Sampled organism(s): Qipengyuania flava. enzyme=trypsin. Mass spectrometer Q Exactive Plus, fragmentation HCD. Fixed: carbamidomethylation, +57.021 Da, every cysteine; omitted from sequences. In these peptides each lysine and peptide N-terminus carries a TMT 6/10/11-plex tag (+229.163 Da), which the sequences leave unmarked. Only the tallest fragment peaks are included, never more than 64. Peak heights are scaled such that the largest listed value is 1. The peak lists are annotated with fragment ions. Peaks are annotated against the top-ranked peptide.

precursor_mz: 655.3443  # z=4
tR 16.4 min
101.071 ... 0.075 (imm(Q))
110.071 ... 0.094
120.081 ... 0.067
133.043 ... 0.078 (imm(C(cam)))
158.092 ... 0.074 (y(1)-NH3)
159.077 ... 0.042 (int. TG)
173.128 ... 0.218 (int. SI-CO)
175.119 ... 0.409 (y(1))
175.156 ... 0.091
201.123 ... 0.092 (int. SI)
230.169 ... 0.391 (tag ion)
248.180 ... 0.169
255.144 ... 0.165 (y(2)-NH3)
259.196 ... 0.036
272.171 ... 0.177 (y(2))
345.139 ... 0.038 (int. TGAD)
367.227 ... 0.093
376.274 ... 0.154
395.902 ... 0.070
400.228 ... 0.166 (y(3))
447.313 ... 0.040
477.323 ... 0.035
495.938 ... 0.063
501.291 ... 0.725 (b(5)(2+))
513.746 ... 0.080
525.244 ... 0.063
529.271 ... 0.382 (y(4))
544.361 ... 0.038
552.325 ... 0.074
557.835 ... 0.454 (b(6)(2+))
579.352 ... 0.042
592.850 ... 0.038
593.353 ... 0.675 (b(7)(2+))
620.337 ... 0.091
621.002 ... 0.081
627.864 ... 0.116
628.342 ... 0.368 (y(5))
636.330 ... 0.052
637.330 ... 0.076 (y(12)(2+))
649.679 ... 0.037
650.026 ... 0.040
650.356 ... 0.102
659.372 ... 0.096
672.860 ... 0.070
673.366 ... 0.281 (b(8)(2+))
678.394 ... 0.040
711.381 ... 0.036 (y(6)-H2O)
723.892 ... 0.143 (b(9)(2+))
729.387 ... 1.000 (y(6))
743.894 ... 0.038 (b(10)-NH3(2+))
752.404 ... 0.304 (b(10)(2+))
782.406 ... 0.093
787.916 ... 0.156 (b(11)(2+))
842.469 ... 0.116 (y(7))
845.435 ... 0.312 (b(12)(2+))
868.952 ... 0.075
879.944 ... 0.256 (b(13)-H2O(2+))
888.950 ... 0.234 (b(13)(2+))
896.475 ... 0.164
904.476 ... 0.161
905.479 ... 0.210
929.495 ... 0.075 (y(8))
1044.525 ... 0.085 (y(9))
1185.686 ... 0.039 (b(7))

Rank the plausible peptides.
NKGQDLACTGADSITVEQPR - 0.99